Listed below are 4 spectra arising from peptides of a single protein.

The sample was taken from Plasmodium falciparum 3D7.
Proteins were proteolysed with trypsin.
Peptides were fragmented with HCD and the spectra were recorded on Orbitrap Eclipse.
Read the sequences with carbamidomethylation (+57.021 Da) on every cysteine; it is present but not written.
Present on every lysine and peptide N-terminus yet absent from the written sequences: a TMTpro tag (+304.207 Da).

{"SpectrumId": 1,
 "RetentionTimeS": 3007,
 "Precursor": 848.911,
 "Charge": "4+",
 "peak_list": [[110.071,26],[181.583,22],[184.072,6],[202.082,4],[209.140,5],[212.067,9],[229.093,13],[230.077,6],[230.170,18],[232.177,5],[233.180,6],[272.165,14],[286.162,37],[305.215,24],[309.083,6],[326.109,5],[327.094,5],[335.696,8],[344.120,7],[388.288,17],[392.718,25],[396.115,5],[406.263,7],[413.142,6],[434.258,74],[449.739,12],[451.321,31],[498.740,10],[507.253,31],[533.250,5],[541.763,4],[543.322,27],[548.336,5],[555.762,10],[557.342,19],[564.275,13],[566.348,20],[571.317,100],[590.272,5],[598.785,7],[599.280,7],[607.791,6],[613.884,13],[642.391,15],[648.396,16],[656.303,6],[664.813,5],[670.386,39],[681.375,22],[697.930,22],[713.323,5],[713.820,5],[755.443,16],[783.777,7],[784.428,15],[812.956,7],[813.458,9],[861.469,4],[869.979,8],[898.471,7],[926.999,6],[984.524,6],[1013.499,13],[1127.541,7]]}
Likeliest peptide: EHVNNDNSNNNNDDVS[Phospho]LKDDK (firm)
Annotation: y1 = 451.321, y2 = 566.348, y3 = 681.375, y4(2+) = 557.342, y5(2+) = 613.884, b1 = 434.258, b2 = 571.317, b2(2+) = 286.162, b3 = 670.386, b3(2+) = 335.696, b4 = 784.428, b4(2+) = 392.718, b5 = 898.471, b5(2+) = 449.739, b6 = 1013.499, b6(2+) = 507.253, b7 = 1127.541, b7(2+) = 564.275, b8(2+) = 607.791, b9(2+) = 664.813, y2-H2O = 548.336, y6-H3PO4(2+) = 648.396, y7-H3PO4(2+) = 697.930, y8-H3PO4(2+) = 755.443, y9-H3PO4(2+) = 812.956, y10-H3PO4(2+) = 869.979, y11-H3PO4(2+) = 926.999, b6-NH3(2+) = 498.740, b7-NH3(2+) = 555.762, b8-H2O(2+) = 598.785, b8-NH3(2+) = 599.280, b9-NH3(2+) = 656.303, b10-NH3(2+) = 713.323, a1 = 406.263, a2 = 543.322, a3 = 642.391, int. NS-H2O = 184.072, int. NS = 202.082, int. NN = 229.093, int. ND = 230.077, int. NND = 344.120, Imm-H = 110.071, intact tag = 305.215, b10-NH3(2+) iso1 = 713.820, y9-H3PO4(2+) iso1 = 813.458

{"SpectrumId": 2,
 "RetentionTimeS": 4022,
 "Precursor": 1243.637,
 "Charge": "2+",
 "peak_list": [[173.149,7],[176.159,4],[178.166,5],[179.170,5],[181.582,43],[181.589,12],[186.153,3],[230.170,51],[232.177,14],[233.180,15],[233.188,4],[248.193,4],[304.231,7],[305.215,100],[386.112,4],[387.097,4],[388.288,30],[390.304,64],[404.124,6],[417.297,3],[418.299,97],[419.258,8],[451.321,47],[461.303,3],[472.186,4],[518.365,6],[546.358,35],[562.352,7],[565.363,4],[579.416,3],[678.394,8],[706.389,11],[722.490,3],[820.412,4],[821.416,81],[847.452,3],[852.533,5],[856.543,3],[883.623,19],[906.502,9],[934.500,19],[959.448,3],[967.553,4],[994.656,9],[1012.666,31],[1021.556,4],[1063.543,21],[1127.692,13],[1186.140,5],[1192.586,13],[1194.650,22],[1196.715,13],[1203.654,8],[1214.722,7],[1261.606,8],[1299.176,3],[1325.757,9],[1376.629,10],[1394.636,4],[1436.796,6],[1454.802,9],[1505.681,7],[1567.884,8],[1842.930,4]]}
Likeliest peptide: IQCDIEES[Phospho]DEKK (firm)
Annotation: y1 = 451.321, y2 = 883.623, y3 = 1012.666, y4 = 1127.692, b1 = 418.299, b2 = 546.358, b3 = 706.389, b4 = 821.416, b5 = 934.500, b6 = 1063.543, b7 = 1192.586, y3-H2O = 994.656, y5-H3PO4 = 1196.715, y6-H3PO4 = 1325.757, y7-H3PO4 = 1454.802, y8-H3PO4 = 1567.884, y10-H3PO4 = 1842.930, b8-H3PO4 = 1261.606, b9-H3PO4 = 1376.629, b10-H3PO4 = 1505.681, a1 = 390.304, a2 = 518.365, a3 = 678.394, a5 = 906.502, precursor-H3PO4(2+) = 1194.650, int. QCD = 404.124, int. EK = 562.352, intact tag = 305.215

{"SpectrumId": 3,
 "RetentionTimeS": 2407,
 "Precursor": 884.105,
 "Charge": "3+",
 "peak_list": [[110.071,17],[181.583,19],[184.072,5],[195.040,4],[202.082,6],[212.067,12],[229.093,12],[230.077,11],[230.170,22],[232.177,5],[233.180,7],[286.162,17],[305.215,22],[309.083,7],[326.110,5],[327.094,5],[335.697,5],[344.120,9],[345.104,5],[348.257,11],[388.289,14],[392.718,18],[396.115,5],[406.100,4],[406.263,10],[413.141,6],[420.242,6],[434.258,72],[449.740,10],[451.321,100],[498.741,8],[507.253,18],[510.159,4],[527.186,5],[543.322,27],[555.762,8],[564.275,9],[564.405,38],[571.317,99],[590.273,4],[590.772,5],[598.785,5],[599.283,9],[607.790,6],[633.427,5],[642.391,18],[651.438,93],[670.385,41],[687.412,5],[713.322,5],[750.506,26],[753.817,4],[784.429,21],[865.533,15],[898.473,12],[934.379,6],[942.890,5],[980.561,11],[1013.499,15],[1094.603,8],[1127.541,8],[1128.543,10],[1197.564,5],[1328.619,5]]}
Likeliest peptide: EHVNNDNSNNNNDDVSLK (firm)
Annotation: y1 = 451.321, y2 = 564.405, y3 = 651.438, y4 = 750.506, y5 = 865.533, y6 = 980.561, y7 = 1094.603, b1 = 434.258, b2 = 571.317, b2(2+) = 286.162, b3 = 670.385, b3(2+) = 335.697, b4 = 784.429, b4(2+) = 392.718, b5 = 898.473, b5(2+) = 449.740, b6 = 1013.499, b6(2+) = 507.253, b7 = 1127.541, b7(2+) = 564.275, b8(2+) = 607.790, b9 = 1328.619, y3-H2O = 633.427, b6-NH3(2+) = 498.741, b7-NH3(2+) = 555.762, b8-H2O(2+) = 598.785, b8-NH3(2+) = 599.283, b10-NH3(2+) = 713.322, a1 = 406.263, a2 = 543.322, a3 = 642.391, int. NS-H2O = 184.072, int. NS = 202.082, int. NN = 229.093, int. ND = 230.077, int. NND = 344.120, int. NDD = 345.104, Imm-H = 110.071, intact tag = 305.215, b7 iso1 = 1128.543

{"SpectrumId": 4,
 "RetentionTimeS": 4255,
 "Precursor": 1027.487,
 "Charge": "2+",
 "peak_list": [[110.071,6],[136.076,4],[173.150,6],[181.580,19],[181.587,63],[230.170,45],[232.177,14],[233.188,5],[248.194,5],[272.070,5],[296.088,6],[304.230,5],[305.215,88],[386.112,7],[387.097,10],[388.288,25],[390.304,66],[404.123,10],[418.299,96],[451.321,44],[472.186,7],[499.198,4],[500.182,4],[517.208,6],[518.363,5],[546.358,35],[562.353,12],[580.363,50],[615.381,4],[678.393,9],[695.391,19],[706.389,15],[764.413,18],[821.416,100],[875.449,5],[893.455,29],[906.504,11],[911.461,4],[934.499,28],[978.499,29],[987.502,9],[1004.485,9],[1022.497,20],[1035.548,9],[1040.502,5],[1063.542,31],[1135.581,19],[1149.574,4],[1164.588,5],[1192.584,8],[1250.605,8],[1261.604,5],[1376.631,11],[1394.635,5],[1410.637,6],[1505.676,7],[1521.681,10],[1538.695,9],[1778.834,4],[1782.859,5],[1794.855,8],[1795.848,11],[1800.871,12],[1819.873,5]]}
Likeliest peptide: IQCDIEES[Phospho]DEK (firm)
Annotation: y1 = 451.321, y2 = 580.363, y3 = 695.391, b1 = 418.299, b2 = 546.358, b3 = 706.389, b4 = 821.416, b5 = 934.499, b6 = 1063.542, b7 = 1192.584, y2-H2O = 562.353, y4-H3PO4 = 764.413, y5-H3PO4 = 893.455, y6-H3PO4 = 1022.497, y7-H3PO4 = 1135.581, y8-H3PO4 = 1250.605, y9-H3PO4 = 1410.637, y10-H3PO4 = 1538.695, b8-H3PO4 = 1261.604, b9-H3PO4 = 1376.631, b10-H3PO4 = 1505.676, a1 = 390.304, a2 = 518.363, a3 = 678.393, a5 = 906.504, a6 = 1035.548, a7 = 1164.588, precursor-H3PO4(2+) = 978.499, int. QCD = 404.123, int. QCDI = 517.208, intact tag = 305.215

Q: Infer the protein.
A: Translation initiation factor SUI1, putative (PF3D7_0813600, Q8IAX2).

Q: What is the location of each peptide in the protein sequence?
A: IQCDIEESDEK (13-23), IQCDIEESDEKK (13-24), EHVNNDNSNNNNDDVSLK (97-114), EHVNNDNSNNNNDDVSLKDDK (97-117).

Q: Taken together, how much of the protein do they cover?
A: Coverage 12% (33/268 residues).